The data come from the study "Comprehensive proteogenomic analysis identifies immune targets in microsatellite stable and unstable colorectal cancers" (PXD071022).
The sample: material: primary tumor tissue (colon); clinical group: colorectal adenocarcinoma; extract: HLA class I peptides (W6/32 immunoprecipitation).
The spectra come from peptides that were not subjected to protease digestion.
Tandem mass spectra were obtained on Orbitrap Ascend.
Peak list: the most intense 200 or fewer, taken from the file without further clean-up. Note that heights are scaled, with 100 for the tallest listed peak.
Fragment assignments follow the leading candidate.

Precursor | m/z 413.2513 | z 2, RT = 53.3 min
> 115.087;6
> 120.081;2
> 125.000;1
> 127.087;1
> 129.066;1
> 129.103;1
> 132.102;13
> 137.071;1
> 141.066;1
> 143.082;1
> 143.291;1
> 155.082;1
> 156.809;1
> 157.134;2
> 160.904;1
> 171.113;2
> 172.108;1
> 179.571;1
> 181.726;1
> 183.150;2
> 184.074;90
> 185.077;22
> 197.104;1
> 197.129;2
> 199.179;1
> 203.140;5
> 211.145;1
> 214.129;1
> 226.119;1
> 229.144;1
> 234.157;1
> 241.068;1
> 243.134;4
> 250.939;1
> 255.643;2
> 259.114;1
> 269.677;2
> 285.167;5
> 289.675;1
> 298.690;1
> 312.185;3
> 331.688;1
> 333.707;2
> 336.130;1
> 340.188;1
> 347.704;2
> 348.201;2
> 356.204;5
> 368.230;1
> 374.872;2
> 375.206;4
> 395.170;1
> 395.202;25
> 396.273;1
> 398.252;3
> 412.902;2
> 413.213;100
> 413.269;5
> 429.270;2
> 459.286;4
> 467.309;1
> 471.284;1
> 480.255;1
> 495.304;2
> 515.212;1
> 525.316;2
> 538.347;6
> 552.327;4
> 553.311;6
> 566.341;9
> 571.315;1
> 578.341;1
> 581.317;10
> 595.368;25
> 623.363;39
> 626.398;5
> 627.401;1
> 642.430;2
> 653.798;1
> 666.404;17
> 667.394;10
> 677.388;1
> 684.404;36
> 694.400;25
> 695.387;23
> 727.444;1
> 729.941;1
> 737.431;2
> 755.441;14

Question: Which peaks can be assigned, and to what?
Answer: y1 (132.102), y2 (203.140), b2 (129.066), b3 (285.167), b4 (398.252), b5 (495.304), b6 (552.327), b7 (623.363), b7 2+ (312.185), b8 (694.400), b8 2+ (347.704), a5 (467.309), a7 (595.368), a8 (666.404), internal-PGA (226.119)

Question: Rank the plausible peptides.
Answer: GARLPGAAL
Posterior probability: 95%

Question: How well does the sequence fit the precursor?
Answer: Against the calculated m/z of 413.2507, the error is +1.5 ppm.

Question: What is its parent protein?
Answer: Enoyl-CoA delta isomerase 1, mitochondrial (ECI1, P42126), residues 18 to 26.

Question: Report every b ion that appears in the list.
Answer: b2, b3, b4, b5, b6, b7 and b8.